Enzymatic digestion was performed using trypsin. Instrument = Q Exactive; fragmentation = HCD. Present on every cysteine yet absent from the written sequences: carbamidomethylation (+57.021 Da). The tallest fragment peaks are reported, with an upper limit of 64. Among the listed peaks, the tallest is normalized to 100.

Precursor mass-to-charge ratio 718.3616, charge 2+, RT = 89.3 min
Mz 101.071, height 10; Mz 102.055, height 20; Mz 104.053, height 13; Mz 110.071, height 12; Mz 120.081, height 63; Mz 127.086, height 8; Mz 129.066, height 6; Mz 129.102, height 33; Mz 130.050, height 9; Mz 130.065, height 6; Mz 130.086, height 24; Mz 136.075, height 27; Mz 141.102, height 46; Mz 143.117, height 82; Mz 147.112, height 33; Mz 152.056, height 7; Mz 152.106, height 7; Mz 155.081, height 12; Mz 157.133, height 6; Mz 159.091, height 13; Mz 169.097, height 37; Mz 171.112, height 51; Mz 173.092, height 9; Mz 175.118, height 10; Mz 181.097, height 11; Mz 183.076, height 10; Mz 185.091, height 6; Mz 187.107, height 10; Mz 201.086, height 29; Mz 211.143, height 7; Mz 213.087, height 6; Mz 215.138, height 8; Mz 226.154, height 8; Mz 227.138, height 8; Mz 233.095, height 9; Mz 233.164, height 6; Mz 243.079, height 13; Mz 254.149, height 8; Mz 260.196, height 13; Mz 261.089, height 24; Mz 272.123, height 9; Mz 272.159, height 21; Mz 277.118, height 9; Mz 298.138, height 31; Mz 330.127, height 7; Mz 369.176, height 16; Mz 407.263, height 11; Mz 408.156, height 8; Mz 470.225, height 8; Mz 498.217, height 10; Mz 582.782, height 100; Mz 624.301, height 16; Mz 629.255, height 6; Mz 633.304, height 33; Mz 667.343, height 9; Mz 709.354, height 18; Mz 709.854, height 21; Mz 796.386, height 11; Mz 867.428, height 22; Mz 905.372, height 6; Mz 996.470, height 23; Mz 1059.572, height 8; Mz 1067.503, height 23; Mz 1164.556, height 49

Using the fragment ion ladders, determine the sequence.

Given a precursor m/z of 718.3616 and a charge of 2+, the neutral mass equals 1434.709 Da.

y series, reading in from the C-terminus, initial value water plus a proton (19.018):
y1 147.112: +128.094 = K
y2 260.196: +113.084 = L/I
y3 407.263: +147.067 = F
y5 667.343: +260.080 = a gap that fits E + M (order open)
y6 796.386: +129.043 = E
y7 867.428: +71.042 = A
y8 996.470: +129.042 = E
y9 1067.503: +71.033 = A
y10 1164.556: +97.053 = P
The last y ion falls 271.16 short of MH+, which corresponds to residues left unassigned

b series, reading in from the N-terminus, initial value a proton (1.007):
b2 171.112: +170.105 = a gap that fits A + V, or G + L/I (order open)
b3 272.159: +101.047 = T

These singly charged ions give only part of the sequence: <170.105>TPAEAE<260.080>FLK. Read L as L or I.

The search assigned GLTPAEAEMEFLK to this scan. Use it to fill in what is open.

170.105: GL, 170.106 by calculation
260.080: ME, 260.083 by calculation
The peptide's calculated mass is 1434.706 Da.

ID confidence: very strong, 99%
Ions assigned:
582.782: y10++
143.117: a2
120.081: imm F
171.112: b2
1164.556: y10
141.102: internal-PA-CO
169.097: internal-PA
147.112: y1
633.304: y11++
129.102: y1-H2O
298.138: internal-PAE
201.086: internal-AE
261.089: internal-EM
130.086: y1-NH3
1067.503: y9
996.470: y8
867.428: y7
272.159: b3
709.854: parent-H2O++ isotope
102.055: imm E
709.354: parent-H2O++
369.176: internal-PAEA
624.301: y11-H2O++
260.196: y2
243.079: internal-EM-H2O
104.053: imm M
407.263: y3
796.386: y6
183.076: internal-AE-H2O
498.217: internal-PAEAE
277.118: internal-EF
233.095: internal-EM-CO
173.092: internal-AE-CO
667.343: y5
272.123: internal-AEA
215.138: internal-LT
408.156: internal-MEF
254.149: b3-H2O
330.127: internal-EAE
629.255: internal-PAEAEM